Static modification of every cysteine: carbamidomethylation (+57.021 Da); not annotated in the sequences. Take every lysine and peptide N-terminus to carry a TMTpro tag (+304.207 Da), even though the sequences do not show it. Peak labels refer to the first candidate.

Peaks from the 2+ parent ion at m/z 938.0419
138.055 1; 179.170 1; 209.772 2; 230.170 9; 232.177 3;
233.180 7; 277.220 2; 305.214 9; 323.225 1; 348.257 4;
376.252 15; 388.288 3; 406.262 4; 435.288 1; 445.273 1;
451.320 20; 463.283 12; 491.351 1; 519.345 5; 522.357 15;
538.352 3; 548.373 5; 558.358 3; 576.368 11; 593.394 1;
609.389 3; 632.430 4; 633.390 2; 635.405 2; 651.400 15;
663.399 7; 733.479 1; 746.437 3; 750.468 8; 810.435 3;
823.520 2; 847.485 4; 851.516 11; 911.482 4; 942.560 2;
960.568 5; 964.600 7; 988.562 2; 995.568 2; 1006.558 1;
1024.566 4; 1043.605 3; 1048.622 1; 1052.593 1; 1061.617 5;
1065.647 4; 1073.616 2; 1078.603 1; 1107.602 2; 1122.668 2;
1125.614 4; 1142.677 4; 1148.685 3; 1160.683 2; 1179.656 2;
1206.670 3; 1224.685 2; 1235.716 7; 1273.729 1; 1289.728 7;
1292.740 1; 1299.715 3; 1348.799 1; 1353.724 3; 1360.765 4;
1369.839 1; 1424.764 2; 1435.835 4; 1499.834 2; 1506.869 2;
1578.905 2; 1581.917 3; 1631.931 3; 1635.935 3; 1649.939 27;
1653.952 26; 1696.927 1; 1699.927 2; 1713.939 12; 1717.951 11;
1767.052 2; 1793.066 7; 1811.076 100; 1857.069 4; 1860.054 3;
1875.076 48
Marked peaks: y1 +K at 451.32, y2 +A at 522.36, y3 +E at 651.40, y4 +V at 750.47, y5 +T at 851.52, y6 +L at 964.60, y7 +T at 1065.65, y9 +SM(ox) at 1299.72, y11 +SI at 1499.83, b1 +A at 376.25, b2 +S at 463.28, b3 +I at 576.37, b4 +S at 663.40, b5 +M(ox) at 810.44, b6 +T at 911.48, b7 +L at 1024.57, b8 +T at 1125.61, b9 +V at 1224.69, b10 +E at 1353.72, b11 +A at 1424.76, y3-H2O at 633.39, y7-NH3 at 1048.62, y8-CH4SO at 1148.69, y9-CH4SO at 1235.72, y10-CH4SO at 1348.80, y11-CH4SO at 1435.84, b2-H2O at 445.27, b3-H2O at 558.36, b5-CH4SO at 746.44, b6-CH4SO at 847.49, b7-CH4SO at 960.57, b7-H2O at 1006.56, b8-CH4SO at 1061.62, b8-H2O at 1107.60, b9-CH4SO at 1160.68, b9-H2O at 1206.67, b10-CH4SO at 1289.73, b11-CH4SO at 1360.77, a1 at 348.26, a2 at 435.29, a3 at 548.37, a4 at 635.41, prec at 1875.08, whole tag at 305.21
Putative peptide: ASISM(ox)TLTVEAK - confident, 99%
Chemical formula: C69[13C]14H145N15[15N]4O26S | Theoretical neutral mass: 1874.0680 Da | Precursor mass error: +0.7 ppm | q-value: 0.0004 | Protein match: Titin (TTN, A0A9F5I8Y1) | Protein positions: 1519-1530 | Order taken from the database: none

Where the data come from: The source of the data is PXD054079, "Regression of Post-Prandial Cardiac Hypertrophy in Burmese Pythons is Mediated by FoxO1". The material is from Python bivittatus. Experimental condition: material: heart ventricle tissue; mixed: pooled feeding timepoints (TMT multiplex). The enzyme used for digestion was trypsin. Analysis was carried out on Q Exactive HF-X. Fragment peaks have been charge-reduced to 1+ wherever their charge could be determined.